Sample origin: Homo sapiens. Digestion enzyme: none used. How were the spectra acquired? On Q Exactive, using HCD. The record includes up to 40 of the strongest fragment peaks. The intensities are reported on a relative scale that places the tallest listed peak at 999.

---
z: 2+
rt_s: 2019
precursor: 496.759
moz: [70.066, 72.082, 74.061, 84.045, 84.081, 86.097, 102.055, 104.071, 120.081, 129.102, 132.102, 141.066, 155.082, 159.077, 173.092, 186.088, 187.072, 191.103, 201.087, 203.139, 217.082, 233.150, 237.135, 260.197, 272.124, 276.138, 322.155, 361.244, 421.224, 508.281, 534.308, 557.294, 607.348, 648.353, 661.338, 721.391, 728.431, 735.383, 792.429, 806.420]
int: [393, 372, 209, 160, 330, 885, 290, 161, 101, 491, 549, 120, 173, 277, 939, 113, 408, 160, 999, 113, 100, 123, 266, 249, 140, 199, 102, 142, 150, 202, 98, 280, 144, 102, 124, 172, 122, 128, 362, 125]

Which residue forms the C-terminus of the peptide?
The residue is leucine or isoleucine (L/I).

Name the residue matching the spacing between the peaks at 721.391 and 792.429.
It works out to 71.038, which fits alanine (A) (residue mass 71.037).

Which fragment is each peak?
132.102 → y1
233.150 → y2
361.244 → y3
508.281 → y4
607.348 → y5
721.391 → y6
792.429 → y7
201.087 → b2
272.124 → b3
728.431 → y7-CH4SO
173.092 → a2
186.088 → int AN
276.138 → int M(ox)K
72.082 → imm. V
74.061 → imm. T
84.045 → imm. E-H2O
84.081 → imm. K-NH3
86.097 → imm. L/I
102.055 → imm. E

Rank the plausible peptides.
1) AEANVM(ox)KTL: near certain, 99%

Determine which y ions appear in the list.
y1, y2, y3, y4, y5, y6 and y7.

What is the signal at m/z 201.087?
You are looking at b2 at m/z 201.087, which corresponds to the first 2 residues (AE), charge 1+.

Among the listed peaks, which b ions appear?
b2 and b3.

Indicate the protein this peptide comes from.
Tyrosine-protein kinase HCK (HCK, P08631), residues 304 to 312.